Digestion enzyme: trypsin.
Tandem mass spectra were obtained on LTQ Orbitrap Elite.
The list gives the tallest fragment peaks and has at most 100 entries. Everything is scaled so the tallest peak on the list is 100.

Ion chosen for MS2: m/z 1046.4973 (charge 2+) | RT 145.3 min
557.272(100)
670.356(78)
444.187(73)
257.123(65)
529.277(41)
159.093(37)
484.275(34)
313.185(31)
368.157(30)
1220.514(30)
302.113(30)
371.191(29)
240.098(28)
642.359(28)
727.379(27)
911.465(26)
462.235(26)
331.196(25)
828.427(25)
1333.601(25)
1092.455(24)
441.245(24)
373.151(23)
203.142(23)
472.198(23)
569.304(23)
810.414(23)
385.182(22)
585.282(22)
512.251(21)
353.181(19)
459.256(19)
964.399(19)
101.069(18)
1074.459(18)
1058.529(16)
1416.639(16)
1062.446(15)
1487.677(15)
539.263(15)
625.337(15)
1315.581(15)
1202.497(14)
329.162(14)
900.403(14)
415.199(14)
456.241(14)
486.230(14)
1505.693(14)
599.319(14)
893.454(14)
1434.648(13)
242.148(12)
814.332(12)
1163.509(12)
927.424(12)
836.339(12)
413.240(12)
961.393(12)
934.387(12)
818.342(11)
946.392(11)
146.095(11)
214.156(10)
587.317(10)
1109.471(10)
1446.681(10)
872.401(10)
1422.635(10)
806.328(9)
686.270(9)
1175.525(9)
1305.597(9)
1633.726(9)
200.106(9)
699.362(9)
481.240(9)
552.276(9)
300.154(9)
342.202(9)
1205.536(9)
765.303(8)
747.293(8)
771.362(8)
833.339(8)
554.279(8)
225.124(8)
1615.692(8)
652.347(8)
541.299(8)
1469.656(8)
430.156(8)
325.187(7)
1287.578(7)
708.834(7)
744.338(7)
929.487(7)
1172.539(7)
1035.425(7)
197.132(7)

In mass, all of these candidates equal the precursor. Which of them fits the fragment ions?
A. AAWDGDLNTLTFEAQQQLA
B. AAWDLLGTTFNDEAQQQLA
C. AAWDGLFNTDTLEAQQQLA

Result: B, AAWDLLGTTFNDEAQQQLA. The number of matched b and y ions is 10 for A, 16 for B and 10 for C.

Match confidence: 90%
Peak annotations:
  159.093 imm W
  203.142 y2
  313.185 y3-H2O
  329.162 b3
  331.196 y3
  342.202 int(DLL)
  373.151 int(AWD)
  385.182 int(QQQ)
  415.199 int(WDL)
  430.156 int(NDEA)
  441.245 y4-H2O
  444.187 b4
  459.256 y4
  529.277 a5
  539.263 b5-H2O
  557.272 b5
  587.317 y5
  642.359 a6
  652.347 b6-H2O
  670.356 b6
  727.379 b7
  810.414 b8-H2O
  828.427 b8
  911.465 b9-H2O
  929.487 b9
  1058.529 b10-H2O
  1287.578 b12-H2O
  1305.597 b12
  1416.639 b13-H2O
  1422.635 y13
  1434.648 b13
  1487.677 b14-H2O
  1505.693 b14
  1633.726 b15